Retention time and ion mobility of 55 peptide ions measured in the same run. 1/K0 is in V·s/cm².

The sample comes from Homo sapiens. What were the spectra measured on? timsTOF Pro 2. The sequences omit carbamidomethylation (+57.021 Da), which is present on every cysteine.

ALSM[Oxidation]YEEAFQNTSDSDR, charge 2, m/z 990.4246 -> 1/K0 1.146, RT 59.9 min
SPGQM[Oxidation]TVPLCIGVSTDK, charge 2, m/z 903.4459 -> 1/K0 1.133, RT 64.3 min
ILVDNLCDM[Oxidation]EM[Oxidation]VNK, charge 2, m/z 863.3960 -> 1/K0 1.110, RT 59.4 min
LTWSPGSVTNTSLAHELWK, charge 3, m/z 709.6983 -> 1/K0 0.965, RT 81.5 min
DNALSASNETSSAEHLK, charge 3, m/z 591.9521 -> 1/K0 0.905, RT 41.9 min
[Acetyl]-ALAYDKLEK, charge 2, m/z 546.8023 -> 1/K0 0.936, RT 56.2 min
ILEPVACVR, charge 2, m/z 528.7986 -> 1/K0 0.869, RT 54.3 min
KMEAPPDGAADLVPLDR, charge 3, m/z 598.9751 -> 1/K0 0.851, RT 64.6 min
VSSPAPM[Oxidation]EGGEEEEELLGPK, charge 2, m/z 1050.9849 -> 1/K0 1.198, RT 60.6 min
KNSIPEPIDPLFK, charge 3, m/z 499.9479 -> 1/K0 0.791, RT 69.3 min
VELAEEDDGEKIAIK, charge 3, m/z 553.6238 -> 1/K0 0.878, RT 54.6 min
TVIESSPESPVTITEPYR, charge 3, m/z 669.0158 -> 1/K0 0.958, RT 68.3 min
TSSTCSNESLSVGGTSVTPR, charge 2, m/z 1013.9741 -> 1/K0 1.177, RT 50.5 min
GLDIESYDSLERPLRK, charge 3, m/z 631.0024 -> 1/K0 0.883, RT 62.4 min
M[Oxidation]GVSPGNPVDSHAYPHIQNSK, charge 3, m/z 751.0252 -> 1/K0 0.945, RT 45.2 min
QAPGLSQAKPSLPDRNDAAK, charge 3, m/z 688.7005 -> 1/K0 0.936, RT 41.1 min
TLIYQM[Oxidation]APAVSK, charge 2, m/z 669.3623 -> 1/K0 0.989, RT 53.8 min
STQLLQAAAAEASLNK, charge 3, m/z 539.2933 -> 1/K0 0.881, RT 68.0 min
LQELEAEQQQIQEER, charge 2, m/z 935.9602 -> 1/K0 1.131, RT 54.6 min
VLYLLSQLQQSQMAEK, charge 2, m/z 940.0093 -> 1/K0 1.166, RT 82.8 min
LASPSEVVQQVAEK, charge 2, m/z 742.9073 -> 1/K0 1.029, RT 64.7 min
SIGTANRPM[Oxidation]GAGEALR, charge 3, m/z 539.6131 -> 1/K0 0.838, RT 34.4 min
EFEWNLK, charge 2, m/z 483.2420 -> 1/K0 0.858, RT 63.2 min
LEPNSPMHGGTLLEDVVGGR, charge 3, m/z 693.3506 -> 1/K0 0.922, RT 73.8 min
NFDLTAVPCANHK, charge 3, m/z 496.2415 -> 1/K0 0.839, RT 55.6 min
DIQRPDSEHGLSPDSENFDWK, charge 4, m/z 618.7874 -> 1/K0 0.920, RT 60.9 min
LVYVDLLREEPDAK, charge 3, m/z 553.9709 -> 1/K0 0.878, RT 71.4 min
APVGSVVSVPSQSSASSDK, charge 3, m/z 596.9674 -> 1/K0 0.906, RT 50.4 min
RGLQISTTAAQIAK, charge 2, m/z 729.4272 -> 1/K0 1.090, RT 50.6 min
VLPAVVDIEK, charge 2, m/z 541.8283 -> 1/K0 0.924, RT 64.6 min
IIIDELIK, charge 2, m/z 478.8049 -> 1/K0 0.861, RT 79.3 min
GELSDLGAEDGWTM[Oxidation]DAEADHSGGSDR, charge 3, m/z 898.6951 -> 1/K0 0.988, RT 62.5 min
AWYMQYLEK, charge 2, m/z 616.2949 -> 1/K0 0.961, RT 73.5 min
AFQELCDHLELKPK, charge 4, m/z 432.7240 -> 1/K0 0.771, RT 57.9 min
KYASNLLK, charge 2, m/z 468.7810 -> 1/K0 0.864, RT 32.9 min
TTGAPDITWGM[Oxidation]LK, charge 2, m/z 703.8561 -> 1/K0 0.988, RT 67.1 min
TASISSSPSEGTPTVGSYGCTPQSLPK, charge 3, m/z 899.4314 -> 1/K0 0.999, RT 61.4 min
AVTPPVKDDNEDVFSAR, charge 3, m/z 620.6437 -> 1/K0 0.925, RT 54.8 min
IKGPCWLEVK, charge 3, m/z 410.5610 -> 1/K0 0.767, RT 57.4 min
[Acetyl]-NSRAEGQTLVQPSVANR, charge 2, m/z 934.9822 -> 1/K0 1.129, RT 45.0 min
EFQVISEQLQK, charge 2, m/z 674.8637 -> 1/K0 0.992, RT 61.2 min
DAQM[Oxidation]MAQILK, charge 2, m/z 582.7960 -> 1/K0 0.938, RT 59.2 min
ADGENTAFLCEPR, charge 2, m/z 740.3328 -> 1/K0 1.028, RT 54.5 min
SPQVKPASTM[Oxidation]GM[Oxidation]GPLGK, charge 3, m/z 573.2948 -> 1/K0 0.872, RT 34.7 min
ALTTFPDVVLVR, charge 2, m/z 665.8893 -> 1/K0 0.982, RT 83.7 min
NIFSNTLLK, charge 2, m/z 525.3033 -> 1/K0 0.896, RT 69.7 min
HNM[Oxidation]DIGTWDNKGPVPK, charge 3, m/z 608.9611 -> 1/K0 0.920, RT 41.5 min
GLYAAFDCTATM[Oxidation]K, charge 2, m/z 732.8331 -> 1/K0 1.065, RT 58.6 min
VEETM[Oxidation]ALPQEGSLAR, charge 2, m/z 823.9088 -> 1/K0 1.062, RT 53.1 min
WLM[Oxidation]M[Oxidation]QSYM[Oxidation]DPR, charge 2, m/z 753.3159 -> 1/K0 1.020, RT 49.9 min
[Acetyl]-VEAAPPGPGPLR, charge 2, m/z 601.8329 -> 1/K0 0.937, RT 65.2 min
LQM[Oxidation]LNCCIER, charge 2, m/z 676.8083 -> 1/K0 0.987, RT 45.8 min
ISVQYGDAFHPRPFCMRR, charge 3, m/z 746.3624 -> 1/K0 0.952, RT 73.3 min
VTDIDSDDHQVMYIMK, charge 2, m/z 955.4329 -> 1/K0 1.182, RT 62.5 min
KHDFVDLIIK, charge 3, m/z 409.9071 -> 1/K0 0.770, RT 61.0 min